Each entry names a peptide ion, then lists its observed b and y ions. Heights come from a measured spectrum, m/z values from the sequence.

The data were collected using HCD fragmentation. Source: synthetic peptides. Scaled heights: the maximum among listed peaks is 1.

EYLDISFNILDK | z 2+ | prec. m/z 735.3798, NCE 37
147.1128/0.32 <y1>
262.1397/0.60 <y2>
293.1132/0.94 <b2>
375.2238/0.84 <y3>
406.1973/0.06 <b3>
488.3079/0.41 <y4>
521.2242/0.10 <b4>
602.3508/0.40 <y5>
749.4192/0.35 <y6>
836.4512/1.00 <y7>
949.5353/0.34 <y8>
1064.5623/0.42 <y9>
1177.6464/0.17 <y10>

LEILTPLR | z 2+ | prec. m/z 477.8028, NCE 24
175.1190/0.06 <y1>
243.1339/1.00 <b2>
356.2180/0.31 <b3>
356.7394/0.13 <y6++>
385.2558/0.21 <y3>
421.2607/0.05 <y7++>
469.3021/0.12 <b4>
486.3035/0.55 <y4>
570.3497/0.05 <b5>
599.3875/0.61 <y5>
712.4716/0.91 <y6>
841.5142/0.07 <y7>

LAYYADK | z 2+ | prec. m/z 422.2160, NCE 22
147.1128/0.02 <y1>
185.1284/0.37 <b2>
262.1397/0.04 <y2>
330.1554/0.08 <y5++>
333.1768/0.08 <y3>
348.1918/0.03 <b3>
365.6740/0.01 <y6++>
496.2402/0.16 <y4>
511.2551/0.01 <b4>
659.3035/1.00 <y5>
697.3192/0.01 <b6>
730.3406/0.46 <y6>

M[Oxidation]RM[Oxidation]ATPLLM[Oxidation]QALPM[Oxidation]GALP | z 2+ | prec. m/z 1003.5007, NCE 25
116.0706/0.02 <y1>
229.1547/0.06 <y2>
522.2163/0.04 <b4>
601.3014/0.76 <y6>
611.2931/0.04 <b10++>
623.2640/0.34 <b5>
646.8116/0.26 <b11++>
703.3536/0.17 <b12++>
714.3855/0.08 <y7>
825.3977/0.12 <b14++>
833.4008/0.09 <b7>
853.9084/0.09 <b15++>
889.4270/0.72 <b16++>
945.9691/1.00 <b17++>
946.4849/0.73 <b8>
1093.5203/0.07 <b9>
1173.6006/0.02 <y11>
1221.5789/0.04 <b10>
1292.6160/0.12 <b11>
1383.7374/0.07 <y13>
1405.7001/0.99 <b12>

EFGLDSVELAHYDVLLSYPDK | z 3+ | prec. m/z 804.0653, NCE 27
277.1183/0.38 <b2>
334.1397/0.10 <b3>
359.1925/0.28 <y3>
675.3405/0.12 <y11++>
710.8590/0.09 <y12++>
722.3719/0.09 <y6>
767.4010/0.14 <y13++>
831.9223/0.19 <y14++>
881.4565/0.09 <y15++>
924.9725/0.52 <y16++>
982.4860/1.00 <y17++>
1049.5514/0.09 <y9>
1067.5388/0.84 <y19++>
1212.6146/0.13 <y10>
1349.6736/0.09 <y11>

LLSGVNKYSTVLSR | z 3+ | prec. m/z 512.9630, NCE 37
175.1190/0.66 <y1>
227.1754/0.32 <b2>
262.1510/0.10 <y2>
375.2350/0.22 <y3>
474.3035/0.13 <y4>
575.3511/0.13 <y5>
655.8568/0.42 <y12++>
662.3832/0.62 <y6>
825.4465/1.00 <y7>
953.5414/0.16 <y8>
1067.5844/0.19 <y9>

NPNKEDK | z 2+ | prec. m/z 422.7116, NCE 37
147.1128/0.67 <y1>
212.1030/0.35 <b2>
262.1397/0.61 <y2>
317.1638/0.08 <y5++>
326.1459/0.07 <b3>
365.6901/1.00 <y6++>
391.1823/0.39 <y3>
519.2773/0.42 <y4>
633.3203/0.90 <y5>
730.3730/0.88 <y6>

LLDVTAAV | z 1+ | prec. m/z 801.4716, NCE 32
118.0863/0.01 <y1>
189.1234/0.11 <y2>
227.1754/0.20 <b2>
260.1605/0.02 <y3>
342.2024/1.00 <b3>
361.2082/0.04 <y4>
441.2708/0.10 <b4>
460.2766/0.01 <y5>
542.3184/0.11 <b5>
613.3555/0.12 <b6>
684.3926/0.07 <b7>

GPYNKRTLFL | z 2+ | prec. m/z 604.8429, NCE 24
132.1019/0.02 <y1>
155.0815/0.10 <b2>
279.1703/0.19 <y2>
318.1448/0.07 <b3>
392.2544/0.01 <y3>
432.1878/0.06 <b4>
446.2742/0.03 <y7++>
465.7614/0.40 <b8++>
493.3021/0.01 <y4>
527.8058/0.10 <y8++>
539.2957/1.00 <b9++>
560.2827/0.04 <b5>
576.3322/0.14 <y9++>
649.4032/0.14 <y5>
716.3839/0.04 <b6>
777.4981/0.10 <y6>
817.4315/0.03 <b7>
891.5411/0.16 <y7>
930.5156/0.16 <b8>
1054.6044/0.13 <y8>
1077.5840/0.02 <b9>

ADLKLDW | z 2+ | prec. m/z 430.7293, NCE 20
187.0713/0.53 <b2>
205.0972/0.31 <y1>
300.1554/0.05 <b3>
320.1241/0.11 <y2>
328.6843/0.02 <b6++>
337.6972/0.05 <y5++>
395.2107/0.03 <y6++>
428.2504/0.03 <b4>
433.2082/0.06 <y3>
541.3344/0.06 <b5>
561.3031/0.30 <y4>
656.3614/0.47 <b6>
674.3872/1.00 <y5>
789.4141/0.37 <y6>

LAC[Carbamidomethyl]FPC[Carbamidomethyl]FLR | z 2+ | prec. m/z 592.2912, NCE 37
175.1190/0.16 <y1>
185.1284/0.14 <b2>
288.2030/0.06 <y2>
345.1591/0.15 <b3>
346.6811/0.12 <y5++>
420.2153/0.02 <y6++>
435.2714/0.05 <y3>
595.3021/0.10 <y4>
692.3549/1.00 <y5>
839.4233/0.32 <y6>
999.4539/0.31 <y7>
1070.4910/0.15 <y8>

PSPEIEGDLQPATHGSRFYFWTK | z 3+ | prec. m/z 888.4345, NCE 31
147.1128/0.16 <y1>
185.0921/0.55 <b2>
248.1605/0.33 <y2>
411.1874/0.40 <b4>
434.2398/0.24 <y3>
524.2715/0.14 <b5>
524.2742/0.14 <y7++>
581.3082/0.15 <y4>
596.3009/0.06 <y9++>
653.3141/0.09 <b6>
664.8304/0.07 <y10++>
715.3542/0.09 <y11++>
744.3715/0.06 <y5>
750.8727/0.04 <y12++>
799.3992/1.00 <y13++>
825.3625/0.06 <b8>
863.4285/0.14 <y14++>
919.9705/0.37 <y15++>
938.4465/0.04 <b9>
977.4839/0.14 <y16++>
1005.9947/0.77 <y17++>
1066.5051/0.04 <b10>
1070.5160/0.85 <y18++>
1115.5319/0.03 <b20++>
1127.0580/0.61 <y19++>
1191.5793/0.43 <y20++>
1191.5946/0.43 <y9>
1240.1057/0.36 <y21++>
1283.6217/0.11 <y22++>
1328.6534/0.11 <y10>
1500.7383/0.04 <y12>
1597.7910/0.34 <y13>